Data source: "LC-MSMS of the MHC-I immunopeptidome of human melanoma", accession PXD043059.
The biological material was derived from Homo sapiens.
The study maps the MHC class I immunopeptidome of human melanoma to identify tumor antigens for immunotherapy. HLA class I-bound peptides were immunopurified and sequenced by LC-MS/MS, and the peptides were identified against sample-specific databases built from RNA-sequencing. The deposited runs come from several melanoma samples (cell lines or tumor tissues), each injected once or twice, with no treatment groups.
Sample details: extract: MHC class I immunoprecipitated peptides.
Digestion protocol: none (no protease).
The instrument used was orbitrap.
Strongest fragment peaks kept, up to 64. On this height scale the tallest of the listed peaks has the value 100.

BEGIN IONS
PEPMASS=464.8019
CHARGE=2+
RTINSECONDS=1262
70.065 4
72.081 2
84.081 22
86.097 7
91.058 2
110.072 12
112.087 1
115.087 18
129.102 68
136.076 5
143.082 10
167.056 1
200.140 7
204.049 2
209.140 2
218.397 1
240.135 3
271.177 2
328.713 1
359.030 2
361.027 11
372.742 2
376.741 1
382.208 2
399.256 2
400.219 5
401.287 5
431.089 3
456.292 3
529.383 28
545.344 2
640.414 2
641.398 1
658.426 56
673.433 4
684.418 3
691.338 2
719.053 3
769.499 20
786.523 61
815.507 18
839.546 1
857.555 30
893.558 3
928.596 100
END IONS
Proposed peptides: {"AAKEKRLL": "very high, 99%"}
Modified residues: none | Elemental formula: C41H77N13O11 | Calculated monoisotopic mass: 927.5866 Da | Error: +2.9 ppm | Matched intensity: 71% | Cleavages seen: 7 of 7 | Protein: U4/U6.U5 tri-snRNP-associated protein 1 (SART1, O43290) | Protein's organism: Homo sapiens | Measured neutral mass: 927.589 Da
Interpreted peaks: p at 928.596 | y6 at 786.523 | y5 at 658.426 | y7 at 857.555 | y4 at 529.383 | imm(K-NH3) at 84.081 | y6-NH3 at 769.499 | a2 at 115.087 | b2 at 143.082 | imm(L/I) at 86.097 | internal AK at 200.140 | y3 at 401.287 | b4 at 400.219 | p-NH3^2 at 456.292 | b6 at 684.418 | b3 at 271.177 | y5-H2O at 640.414 | b4-H2O at 382.208 | b7^2 at 399.256 | imm(R-NH3) at 112.087 | y5-NH3 at 641.398 | y7-H2O at 839.546